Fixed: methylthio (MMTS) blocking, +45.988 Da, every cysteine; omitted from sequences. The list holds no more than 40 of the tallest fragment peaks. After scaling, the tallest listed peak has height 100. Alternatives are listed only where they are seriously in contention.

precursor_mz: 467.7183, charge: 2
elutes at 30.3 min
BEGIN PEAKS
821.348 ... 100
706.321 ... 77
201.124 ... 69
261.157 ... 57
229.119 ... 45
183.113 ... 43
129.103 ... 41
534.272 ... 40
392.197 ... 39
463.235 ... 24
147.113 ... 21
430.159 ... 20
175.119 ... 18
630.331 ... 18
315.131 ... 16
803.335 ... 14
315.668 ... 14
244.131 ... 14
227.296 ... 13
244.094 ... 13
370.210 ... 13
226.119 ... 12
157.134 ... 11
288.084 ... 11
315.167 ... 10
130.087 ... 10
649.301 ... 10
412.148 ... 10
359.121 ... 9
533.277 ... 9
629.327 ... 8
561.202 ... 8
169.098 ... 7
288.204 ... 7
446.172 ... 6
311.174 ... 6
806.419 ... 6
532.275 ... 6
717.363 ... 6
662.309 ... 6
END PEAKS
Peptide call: LDGDAAMNK (99%)
Modifications: none | Monoisotopic mass: 933.4226 Da | Mass error: -0.6 ppm | Intensity explained: 70% | Bond coverage: 8 of 8 | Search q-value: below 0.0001 | Source protein: Protein SGT1 homolog B (SGT1B, Q9SUT5) | Location: 294-302 | Protein's organism: Arabidopsis thaliana | Neutral mass: 933.422 Da | Order not shown by the fragments: none
Explained peaks: y1 (147.113), y2 (261.157), y3 (392.197), y4 (463.235), y5 (534.272), y6 (649.301), y7 (706.321), y8 (821.348), b2 (229.119), y1-H2O (129.103), y1-NH3 (130.087), y2-NH3 (244.131), y8-H2O (803.335), a2 (201.124), int(GDA) (244.094), int(DGD) (288.084), int(GDAA) (315.131), int(DGDA) (359.121)

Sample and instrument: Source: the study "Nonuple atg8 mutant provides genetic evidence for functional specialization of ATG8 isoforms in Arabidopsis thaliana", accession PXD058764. The analysed material came from Arabidopsis thaliana. Conditions of this sample: strain: Col-0; material: seedlings, 7-day-old; extract: streptavidin pull-down of biotinylated proteins, on-bead trypsin digest. Proteins were proteolysed with trypsin. The instrument in this experiment was Orbitrap Exploris 480; ions were fragmented by HCD.